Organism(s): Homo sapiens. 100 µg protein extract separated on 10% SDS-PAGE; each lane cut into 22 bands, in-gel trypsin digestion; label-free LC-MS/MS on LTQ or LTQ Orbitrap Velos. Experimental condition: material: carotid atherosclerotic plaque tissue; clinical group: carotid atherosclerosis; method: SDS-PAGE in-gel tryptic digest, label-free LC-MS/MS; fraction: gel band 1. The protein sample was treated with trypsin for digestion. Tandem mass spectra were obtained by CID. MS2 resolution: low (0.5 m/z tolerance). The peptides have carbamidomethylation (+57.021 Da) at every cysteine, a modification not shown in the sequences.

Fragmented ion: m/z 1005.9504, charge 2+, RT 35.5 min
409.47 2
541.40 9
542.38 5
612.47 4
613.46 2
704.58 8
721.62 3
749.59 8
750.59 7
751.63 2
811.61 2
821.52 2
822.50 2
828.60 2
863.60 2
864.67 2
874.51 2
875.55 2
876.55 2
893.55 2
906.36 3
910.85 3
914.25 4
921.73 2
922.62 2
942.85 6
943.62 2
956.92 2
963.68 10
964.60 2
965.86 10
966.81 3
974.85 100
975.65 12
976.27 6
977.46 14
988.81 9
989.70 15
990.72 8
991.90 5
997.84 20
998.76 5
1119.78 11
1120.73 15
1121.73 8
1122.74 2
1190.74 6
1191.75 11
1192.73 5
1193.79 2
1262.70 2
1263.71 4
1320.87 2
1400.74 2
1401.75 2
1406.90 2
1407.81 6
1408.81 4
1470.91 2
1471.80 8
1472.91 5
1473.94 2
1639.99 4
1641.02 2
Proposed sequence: GAGGQSM[Oxidation]SEAPTGDHAPAPTR
Confidence in the match: very strong, 99%
Modifications: oxidation on M7 | Chemical formula: C80H127N27O32S | Precursor error: +0.1 ppm | Share of listed intensity explained: 21% | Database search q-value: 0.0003
Fragment assignments:
b11: 989.70
y20^2: 977.46
y11: 1119.78
y5: 541.40
y7: 749.59
b11 13C: 990.72
y12: 1190.74
y6: 612.47
b10-NH3: 875.55
b10-H2O: 874.51
y6 13C: 613.46
y9: 921.73
b16: 1470.91
b9: 821.52
b14: 1262.70
y9 13C: 922.62